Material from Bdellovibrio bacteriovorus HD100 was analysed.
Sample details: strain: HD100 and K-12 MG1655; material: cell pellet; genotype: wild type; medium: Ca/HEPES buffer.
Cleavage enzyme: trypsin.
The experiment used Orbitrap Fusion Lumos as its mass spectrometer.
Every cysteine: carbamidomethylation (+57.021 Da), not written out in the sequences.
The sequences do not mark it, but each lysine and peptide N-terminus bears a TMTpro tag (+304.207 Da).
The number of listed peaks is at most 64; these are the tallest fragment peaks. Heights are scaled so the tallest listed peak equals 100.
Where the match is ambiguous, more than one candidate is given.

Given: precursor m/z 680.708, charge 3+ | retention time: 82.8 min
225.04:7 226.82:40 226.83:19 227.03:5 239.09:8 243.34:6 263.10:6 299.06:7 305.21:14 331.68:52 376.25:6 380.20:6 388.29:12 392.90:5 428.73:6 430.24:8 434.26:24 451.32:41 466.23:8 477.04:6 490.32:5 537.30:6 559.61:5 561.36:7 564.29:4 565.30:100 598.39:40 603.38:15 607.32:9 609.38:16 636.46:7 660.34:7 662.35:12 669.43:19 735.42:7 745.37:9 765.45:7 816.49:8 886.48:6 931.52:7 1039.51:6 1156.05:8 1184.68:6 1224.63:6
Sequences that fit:
- EMPPPPGVDFAFK: almost certain, 99%
Modifications: only the fixed ones
Calculated mass: 2039.1047 Da
Organism: Bdellovibrio bacteriovorus
Assignments: 263.10: internal DF, 305.21: tag ion, 434.26: b1, 451.32: y1, 466.23: internal PPGVD, 537.30: a2, 565.30: b2, 598.39: y2, 662.35: b3, 669.43: y3, 816.49: y4, 931.52: y5, 1224.63: b9